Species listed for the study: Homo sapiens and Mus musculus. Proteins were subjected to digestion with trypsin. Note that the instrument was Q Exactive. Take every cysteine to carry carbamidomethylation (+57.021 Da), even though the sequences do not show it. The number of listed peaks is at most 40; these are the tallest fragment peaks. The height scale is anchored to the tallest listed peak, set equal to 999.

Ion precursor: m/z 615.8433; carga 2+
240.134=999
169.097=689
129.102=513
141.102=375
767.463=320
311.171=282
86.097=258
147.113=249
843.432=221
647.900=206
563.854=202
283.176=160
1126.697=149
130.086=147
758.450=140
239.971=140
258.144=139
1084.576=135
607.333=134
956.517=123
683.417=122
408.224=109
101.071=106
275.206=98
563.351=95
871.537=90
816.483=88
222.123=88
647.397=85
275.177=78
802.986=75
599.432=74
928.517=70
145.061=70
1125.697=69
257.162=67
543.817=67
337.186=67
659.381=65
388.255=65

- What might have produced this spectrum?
  GSSQLVRDIQK (almost certain)

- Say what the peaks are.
  - 86.097: Imm-L/I
- 101.071: Imm-Q
- 129.102: y1-H2O
- 130.086: y1-NH3
- 145.061: b2
- 147.113: y1
- 257.162: y2-H2O
- 258.144: y2-NH3
- 388.255: y3
- 543.817: y9²⁺
- 607.333: parent-NH3²⁺
- 659.381: y5
- 758.450: y6
- 843.432: b8
- 871.537: y7
- 928.517: a9
- 956.517: b9
- 1084.576: b10

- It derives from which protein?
  Delta-1-pyrroline-5-carboxylate synthase (ALDH18A1, P54886, Homo sapiens), residues 559 to 569; it is shared, with other genes numbering 1.

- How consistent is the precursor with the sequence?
  Theory gives m/z 615.8437; the error is then -0.6 ppm.

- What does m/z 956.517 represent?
  Identity of m/z 956.517: b9 - the first 9 residues (GSSQLVRDI), charge 1+.

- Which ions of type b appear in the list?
  b2, b8, b9 and b10.